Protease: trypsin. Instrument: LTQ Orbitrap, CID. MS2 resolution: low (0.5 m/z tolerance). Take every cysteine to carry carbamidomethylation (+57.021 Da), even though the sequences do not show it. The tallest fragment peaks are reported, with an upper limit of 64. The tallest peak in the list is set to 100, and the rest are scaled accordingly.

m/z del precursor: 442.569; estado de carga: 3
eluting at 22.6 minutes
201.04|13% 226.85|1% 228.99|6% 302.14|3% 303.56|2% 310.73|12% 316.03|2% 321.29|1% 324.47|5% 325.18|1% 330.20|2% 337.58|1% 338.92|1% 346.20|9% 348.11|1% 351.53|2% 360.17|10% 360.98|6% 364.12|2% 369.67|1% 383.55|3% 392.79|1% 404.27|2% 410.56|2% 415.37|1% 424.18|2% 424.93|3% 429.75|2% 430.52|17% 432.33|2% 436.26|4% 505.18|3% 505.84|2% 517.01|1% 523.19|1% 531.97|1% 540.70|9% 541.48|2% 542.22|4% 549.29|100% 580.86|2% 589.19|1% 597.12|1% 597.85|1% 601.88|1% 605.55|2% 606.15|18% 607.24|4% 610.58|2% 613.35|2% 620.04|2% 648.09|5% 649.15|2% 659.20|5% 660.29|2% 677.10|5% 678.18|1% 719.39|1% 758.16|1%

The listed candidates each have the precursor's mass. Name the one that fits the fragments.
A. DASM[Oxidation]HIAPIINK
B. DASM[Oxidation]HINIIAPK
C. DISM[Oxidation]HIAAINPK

Answer: C (DISM[Oxidation]HIAAINPK).

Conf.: very strong
Peak identities: 201.04 a(2), 228.99 b(2), 316.03 b(3), 505.84 y(9) 2+, 540.70 y(10)-NH3 2+ or y(10)-H2O 2+, 542.22 y(5), 549.29 y(10) 2+, 606.15 y(11) 2+, 613.35 y(6)